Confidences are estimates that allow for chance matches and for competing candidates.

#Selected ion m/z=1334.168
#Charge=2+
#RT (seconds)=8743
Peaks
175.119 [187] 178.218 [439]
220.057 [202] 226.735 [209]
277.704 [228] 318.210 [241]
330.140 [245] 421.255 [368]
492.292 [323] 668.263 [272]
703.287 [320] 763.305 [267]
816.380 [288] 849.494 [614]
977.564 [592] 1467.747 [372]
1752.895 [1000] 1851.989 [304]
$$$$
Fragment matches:
1752.895	y15
849.494	y7
977.564	y8
1467.747	y12
421.255	y3
492.292	y4
703.287	b7
1851.989	y16
816.380	b8
175.119	y1
Likeliest peptide: DSEASNVLVGEVDFLDQPFIAFVR (confidence 0.90)
Modifications: none
Calculated monoisotopic mass: 2666.3228 Da
Matched intensity: 68%
Protein: Electrogenic sodium bicarbonate cotransporter 4 (SLC4A5, Q9BY07)
Protein positions: 301-324
Species: Homo sapiens
Order not shown by the fragments: D1-V7, G10-V12, D13-D16, P18-I20, F22-V23

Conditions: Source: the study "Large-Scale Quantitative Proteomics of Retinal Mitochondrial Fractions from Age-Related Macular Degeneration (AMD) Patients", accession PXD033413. The sample originates from Homo sapiens. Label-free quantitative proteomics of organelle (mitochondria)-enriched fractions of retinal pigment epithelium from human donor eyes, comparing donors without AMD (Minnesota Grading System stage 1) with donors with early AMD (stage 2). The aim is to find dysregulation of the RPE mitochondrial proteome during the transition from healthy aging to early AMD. Recorded for this sample: material: retinal pigment epithelium, organelle-enriched fraction; clinical group: early AMD (Minnesota Grading System stage 2). Peptides were produced with trypsin as the protease. Instrument: Orbitrap Fusion Lumos.